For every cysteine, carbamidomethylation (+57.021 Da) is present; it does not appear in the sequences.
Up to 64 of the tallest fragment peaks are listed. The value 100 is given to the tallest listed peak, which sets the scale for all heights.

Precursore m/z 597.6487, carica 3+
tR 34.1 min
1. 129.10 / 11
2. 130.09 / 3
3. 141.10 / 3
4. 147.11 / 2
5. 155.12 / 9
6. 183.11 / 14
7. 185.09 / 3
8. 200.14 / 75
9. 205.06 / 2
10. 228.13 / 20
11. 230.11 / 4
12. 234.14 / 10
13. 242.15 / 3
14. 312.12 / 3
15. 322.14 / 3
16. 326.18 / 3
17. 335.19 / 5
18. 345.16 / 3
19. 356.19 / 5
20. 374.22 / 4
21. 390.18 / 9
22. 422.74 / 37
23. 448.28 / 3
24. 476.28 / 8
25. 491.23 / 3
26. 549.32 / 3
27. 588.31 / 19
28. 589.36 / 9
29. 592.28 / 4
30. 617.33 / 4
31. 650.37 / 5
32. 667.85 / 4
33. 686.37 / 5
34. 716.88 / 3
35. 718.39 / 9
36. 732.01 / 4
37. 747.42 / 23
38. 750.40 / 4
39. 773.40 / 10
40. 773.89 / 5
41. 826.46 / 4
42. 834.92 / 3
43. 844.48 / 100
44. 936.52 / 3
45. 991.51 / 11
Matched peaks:
| m/z | ion |
|---|---|
| 129.10 | y1-H2O |
| 130.09 | y1-NH3 |
| 147.11 | y1 |
| 200.14 | a2 |
| 228.13 | b2 |
| 230.11 | int. QT |
| 234.14 | y2 |
| 242.15 | int. LQ |
| 335.19 | y3 |
| 356.19 | b3 |
| 374.22 | y7^2 |
| 390.18 | int. K(+114.04)M(+15.99) |
| 422.74 | y8^2 |
| 448.28 | y4 |
| 491.23 | int. TK(+114.04)M(+15.99) |
| 549.32 | y5 |
| 592.28 | int. TTK(+114.04)M(+15.99) |
| 617.33 | y10^2 |
| 650.37 | y6 |
| 667.85 | y11^2 |
| 747.42 | y7 |
| 773.40 | y13-H2O^2 |
| 773.89 | y13-NH3^2 |
| 826.46 | y8-H2O |
| 844.48 | y8 |
| 991.51 | y9 |
Best match: NLQTTK(+114.04)M(+15.99)PPTTLTSK (99%)
PTMs: a diglycine remnant of ubiquitin on K6 and oxidation on M7 | Chemical formula: C75H131N21O27S | Monoisotopic mass: 1789.9244 Da | Precursor error: -0.1 ppm | Share of listed intensity explained: 77% | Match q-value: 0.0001 | From protein: AI607873 protein (Ifi207, B2RWU7)

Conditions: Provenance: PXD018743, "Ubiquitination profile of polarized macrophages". Sample species: Mus musculus. Conditions of this sample: material: macrophages; treatment: interleukin-4; extract: K-ε-GG ubiquitin remnant peptide enrichment. Proteins were digested with trypsin. The measurements used Q Exactive as the mass spectrometer and HCD for fragmentation.